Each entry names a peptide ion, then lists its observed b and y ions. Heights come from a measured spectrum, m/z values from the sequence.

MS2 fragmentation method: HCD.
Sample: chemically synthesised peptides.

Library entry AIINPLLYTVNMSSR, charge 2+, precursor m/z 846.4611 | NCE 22
185.128 <20%> b2
298.213 <19%> b3
349.183 <6%> y3
412.255 <28%> b4
509.308 <8%> b5
594.266 <18%> y5
622.392 <14%> b6
640.837 <54%> y11++
693.335 <13%> y6
697.858 <30%> y12++
735.476 <15%> b7
754.401 <14%> y13++
794.383 <33%> y7
898.540 <7%> b8
957.446 <77%> y8
1070.530 <28%> y9
1183.614 <13%> y10
1280.667 <100%> y11
1394.710 <27%> y12

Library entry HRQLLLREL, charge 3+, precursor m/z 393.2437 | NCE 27
132.102 <11%> y1
147.587 <8%> b2++
211.617 <25%> b3++
268.159 <44%> b4++
294.167 <8%> b2
324.701 <19%> b5++
381.243 <6%> b6++
417.246 <28%> y3
422.226 <8%> b3
520.832 <36%> y8++
523.815 <3%> b8++
530.330 <100%> y4
535.310 <28%> b4
643.414 <44%> y5
648.394 <8%> b5
756.498 <8%> y6
884.556 <6%> y7

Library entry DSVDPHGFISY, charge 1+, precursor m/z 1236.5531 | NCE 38
203.066 <65%> b2
269.113 <19%> y2
302.135 <28%> b3
417.162 <85%> b4
514.214 <22%> b5
651.273 <31%> b6
708.295 <100%> b7
723.346 <43%> y6
820.399 <25%> y7
855.363 <32%> b8

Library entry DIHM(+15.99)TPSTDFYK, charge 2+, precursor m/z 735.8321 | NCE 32
147.113 <36%> y1
229.118 <2%> b2
310.176 <36%> y2
366.177 <100%> b3
457.245 <35%> y3
507.713 <4%> b9++
513.213 <25%> b4
572.271 <10%> y4
614.260 <26%> b5
621.777 <67%> y10++
673.319 <8%> y5
678.319 <5%> y11++
711.313 <6%> b6
760.351 <7%> y6
798.345 <2%> b7
857.404 <74%> y7
899.393 <3%> b8
958.452 <50%> y8
1014.420 <23%> b9
1105.487 <26%> y9
1161.488 <11%> b10
1242.546 <4%> y10
1324.551 <3%> b11

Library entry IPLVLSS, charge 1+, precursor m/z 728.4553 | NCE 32
193.082 <6%> y2
211.144 <70%> b2
306.166 <1%> y3
324.228 <61%> b3
405.234 <2%> y4
423.297 <100%> b4
536.381 <19%> b5
615.371 <15%> y6
623.413 <5%> b6

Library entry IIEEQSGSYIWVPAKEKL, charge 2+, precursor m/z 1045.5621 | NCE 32
227.175 <18%> b2
260.197 <6%> y2
356.218 <8%> b3
389.239 <4%> y3
485.261 <6%> b4
517.334 <9%> y4
588.372 <3%> y5
613.319 <4%> b5
685.424 <100%> y6
700.351 <2%> b6
757.373 <1%> b7
784.493 <16%> y7
844.405 <2%> b8
867.957 <2%> y15++
932.478 <2%> y16++
970.572 <14%> y8
989.020 <2%> y17++
1007.468 <4%> b9
1083.656 <6%> y9
1120.552 <3%> b10
1246.719 <4%> y10
1306.631 <2%> b11
1333.751 <2%> y11
1390.773 <8%> y12
1405.700 <3%> b12
1477.805 <11%> y13
1605.864 <3%> y14
1734.906 <2%> y15
1863.949 <3%> y16

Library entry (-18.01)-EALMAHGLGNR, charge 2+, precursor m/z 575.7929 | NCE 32
175.119 <11%> y1
289.162 <2%> y2
296.160 <27%> b3
327.178 <61%> y6++
346.183 <18%> y3
362.696 <23%> y7++
427.201 <30%> b4
428.216 <24%> y8++
459.267 <12%> y4
484.758 <11%> y9++
498.238 <7%> b5
516.289 <100%> y5
520.277 <2%> y10++
635.297 <18%> b6
653.348 <68%> y6
692.318 <9%> b7
724.385 <51%> y7
805.403 <6%> b8
855.425 <13%> y8
862.424 <2%> b9
968.509 <1%> y9
976.467 <3%> b10

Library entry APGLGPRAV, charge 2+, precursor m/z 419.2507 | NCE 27
169.097 <9%> b2
226.119 <7%> b3
325.193 <2%> b7++
339.203 <4%> b4
383.732 <100%> y8++
396.224 <2%> b5
442.277 <10%> y4
499.299 <37%> y5
612.383 <10%> y6
669.404 <52%> y7
766.457 <5%> y8

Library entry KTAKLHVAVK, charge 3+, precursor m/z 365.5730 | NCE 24
147.113 <26%> y1
317.218 <9%> y3
340.216 <9%> b6++
397.766 <11%> y7++
416.287 <16%> y4
425.269 <11%> b8++
433.285 <23%> y8++
474.803 <32%> b9++
483.808 <100%> y9++
553.346 <21%> y5
666.430 <19%> y6
794.525 <8%> y7

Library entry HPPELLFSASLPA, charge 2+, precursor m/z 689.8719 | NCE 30
187.108 <100%> y2
300.192 <3%> y3
417.729 <4%> b7++
461.245 <5%> b8++
540.280 <2%> b10++
574.298 <3%> b5
687.382 <11%> b6
834.451 <10%> b7
921.483 <3%> b8
992.520 <5%> b9
1079.552 <15%> b10
1192.636 <24%> b11